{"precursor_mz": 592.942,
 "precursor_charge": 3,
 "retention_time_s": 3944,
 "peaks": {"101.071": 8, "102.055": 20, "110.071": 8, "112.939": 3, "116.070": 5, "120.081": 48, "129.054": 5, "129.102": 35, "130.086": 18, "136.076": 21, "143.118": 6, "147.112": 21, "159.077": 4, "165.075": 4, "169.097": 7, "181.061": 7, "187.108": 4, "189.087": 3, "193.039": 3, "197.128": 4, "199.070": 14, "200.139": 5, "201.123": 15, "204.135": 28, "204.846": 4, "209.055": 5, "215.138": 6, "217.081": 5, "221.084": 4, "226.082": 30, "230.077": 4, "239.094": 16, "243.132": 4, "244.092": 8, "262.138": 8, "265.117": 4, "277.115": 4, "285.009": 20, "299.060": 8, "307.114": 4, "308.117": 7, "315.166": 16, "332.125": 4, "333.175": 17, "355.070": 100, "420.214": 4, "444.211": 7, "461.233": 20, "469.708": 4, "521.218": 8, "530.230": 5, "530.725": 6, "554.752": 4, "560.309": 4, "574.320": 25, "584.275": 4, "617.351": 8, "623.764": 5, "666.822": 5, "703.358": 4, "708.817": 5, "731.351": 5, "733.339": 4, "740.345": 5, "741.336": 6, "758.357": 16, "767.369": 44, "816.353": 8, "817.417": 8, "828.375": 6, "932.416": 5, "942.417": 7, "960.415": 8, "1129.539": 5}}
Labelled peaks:
147.112,y1+ +K
204.135,y2+ +G
333.175,y3+ +E
461.233,y4+ +Q
574.320,y5+ +L
703.358,y6+ +Q[+0.9840]
932.416,y8+ +DN
767.369,y13++
244.092,b2+ +EN
758.357,b6+
960.415,b8+ +SD
129.102,y1-H2O+
130.086,y1-NH3+
187.108,y2-NH3+
315.166,y3-H2O+
444.211,y4-NH3+
226.082,b2-H2O+
740.345,b6-H2O+
741.336,b6-NH3+
828.375,b7-NH3+
942.417,b8-H2O+
102.055,a1+
215.138,int(Q[+0.9840]L-CO)
230.077,int(DN)
243.132,int(Q[+0.9840]L)
101.071,imm. Q
120.081,imm. F
First choice: ENPRNFSDNQ[+0.9840]LQEGK [90%]; ENPRNFSDN[+0.9840]QLQEGK [10%]
Localization is not certain.
Mods: deamidation on Q10; Formula: C73H113N23O29; Theoretical neutral mass: 1775.8075 Da; Bonds covered: 10 of 14; From protein: Transgelin-2 (TAGLN2, P37802); Precursor neutral mass: 1775.804 Da; Residues whose order the peaks leave open: E1-N2, P3-F6

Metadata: This sample is of Homo sapiens origin. Recorded for this sample: material: colorectal tissue, microdissected cells (FFPE); clinical group: cancer. Digestion: trypsin. Tandem mass spectra were obtained by HCD.